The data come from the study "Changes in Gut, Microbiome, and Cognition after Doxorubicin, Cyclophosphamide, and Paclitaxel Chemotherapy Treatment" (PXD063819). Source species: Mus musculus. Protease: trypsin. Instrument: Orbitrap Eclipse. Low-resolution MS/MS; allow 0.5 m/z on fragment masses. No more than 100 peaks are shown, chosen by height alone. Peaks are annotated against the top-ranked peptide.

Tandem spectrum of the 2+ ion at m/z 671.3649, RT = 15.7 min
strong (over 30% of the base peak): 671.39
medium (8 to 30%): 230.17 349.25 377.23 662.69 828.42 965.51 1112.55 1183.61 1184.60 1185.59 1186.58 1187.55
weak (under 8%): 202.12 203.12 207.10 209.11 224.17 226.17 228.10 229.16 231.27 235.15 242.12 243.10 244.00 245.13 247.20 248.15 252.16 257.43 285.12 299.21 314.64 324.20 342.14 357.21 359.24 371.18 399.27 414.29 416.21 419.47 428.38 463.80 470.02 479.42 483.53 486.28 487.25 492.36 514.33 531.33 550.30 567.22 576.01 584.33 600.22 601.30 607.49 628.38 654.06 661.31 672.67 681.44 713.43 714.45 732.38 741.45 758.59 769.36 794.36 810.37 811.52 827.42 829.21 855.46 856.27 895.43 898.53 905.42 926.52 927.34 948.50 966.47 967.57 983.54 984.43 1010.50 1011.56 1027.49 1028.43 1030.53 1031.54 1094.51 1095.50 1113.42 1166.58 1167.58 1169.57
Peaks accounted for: 359.24 -> y3 +PSR, 416.21 -> y4 +G, 487.25 -> y5 +A, 601.30 -> y6 +N, 714.45 -> y7 +L, 828.42 -> y8 +N, 965.51 -> y9 +H, 377.23 -> b1 +[+229.1629]-F, 514.33 -> b2 +H, 628.38 -> b3 +N, 741.45 -> b4 +L, 855.46 -> b5 +N, 428.38 -> b5++, 926.52 -> b6 +A, 463.80 -> b6++, 983.54 -> b7 +G, 492.36 -> b7++, 1167.58 -> b9 +PS, 245.13 -> y2-NH3, 342.14 -> y3-NH3, 399.27 -> y4-NH3, 810.37 -> y8-H2O, 811.52 -> y8-NH3, 948.50 -> y9-NH3, 349.25 -> a1, 486.28 -> a2, 713.43 -> a4, 898.53 -> a6, 662.69 -> parent-H2O++, 856.27 -> b5 M+1, 927.34 -> b6 M+1, 984.43 -> b7 M+1
Leading candidate: [+229.1629]-FHNLNAGPSR
How sure: confident
Molecular formula: C56[13C]4H93N18[15N]O16; Calculated monoisotopic mass: 1340.7152 Da; Backbone bonds with an ion: 8 of 9; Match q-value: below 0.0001; Species: Mus musculus; Neutral mass: 1340.715 Da; Order not fixed by the main ion series: P8-S9